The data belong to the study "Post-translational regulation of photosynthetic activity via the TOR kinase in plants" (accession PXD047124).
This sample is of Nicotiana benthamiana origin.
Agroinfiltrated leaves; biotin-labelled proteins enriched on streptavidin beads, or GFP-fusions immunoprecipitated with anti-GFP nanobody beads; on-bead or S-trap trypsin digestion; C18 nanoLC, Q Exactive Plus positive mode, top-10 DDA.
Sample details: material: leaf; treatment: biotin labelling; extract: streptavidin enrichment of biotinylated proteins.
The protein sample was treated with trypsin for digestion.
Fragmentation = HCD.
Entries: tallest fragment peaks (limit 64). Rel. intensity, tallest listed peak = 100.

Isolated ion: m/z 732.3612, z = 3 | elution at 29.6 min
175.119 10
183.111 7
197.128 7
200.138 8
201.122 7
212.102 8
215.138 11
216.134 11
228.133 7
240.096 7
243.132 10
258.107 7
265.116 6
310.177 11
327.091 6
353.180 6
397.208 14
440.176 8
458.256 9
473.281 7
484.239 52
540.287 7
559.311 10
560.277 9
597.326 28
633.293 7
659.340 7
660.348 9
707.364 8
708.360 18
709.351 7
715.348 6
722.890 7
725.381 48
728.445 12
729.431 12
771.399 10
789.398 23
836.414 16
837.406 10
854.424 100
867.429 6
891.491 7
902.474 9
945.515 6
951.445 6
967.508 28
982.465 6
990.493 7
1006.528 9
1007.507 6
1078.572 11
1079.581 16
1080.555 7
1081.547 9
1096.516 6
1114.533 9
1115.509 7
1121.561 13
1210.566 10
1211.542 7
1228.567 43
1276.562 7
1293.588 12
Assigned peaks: 310.177 y2 +YK | 397.208 y3 +S | 484.239 y4 +S | 597.326 y5 +I | 725.381 y6 +Q | 854.424 y7 +E | 967.508 y8 +I | 1081.547 y9 +N | 1293.588 y11 +DN[-17.0265] | 990.493 y17^2 | 216.134 b2 +SK | 458.256 b4 +EL | 559.311 b5 +T | 660.348 b6 +T | 789.398 b7 +E | 902.474 b8 +I | 1114.533 b10 +DN[-17.0265] | 1228.567 b11 +N | 707.364 y6-H2O | 708.360 y6-NH3 | 836.414 y7-H2O | 837.406 y7-NH3 | 1276.562 y11-NH3 | 771.399 b7-H2O | 1096.516 b10-H2O | 1210.566 b11-H2O | 1211.542 b11-NH3 | 183.111 internal-IS-H2O | 197.128 internal-LT-H2O | 200.138 internal-NI-CO | 201.122 internal-IS | 215.138 internal-LT | 228.133 internal-NI | 240.096 internal-EQ-H2O | 243.132 internal-EL | 258.107 internal-EQ | 327.091 internal-DN[-17.0265]N | 440.176 internal-IDN[-17.0265]N
Candidates:
1. SKELTTEIDN[-17.0265]NIEQISSYK, 70%
Measured neutral mass: 2194.062 Da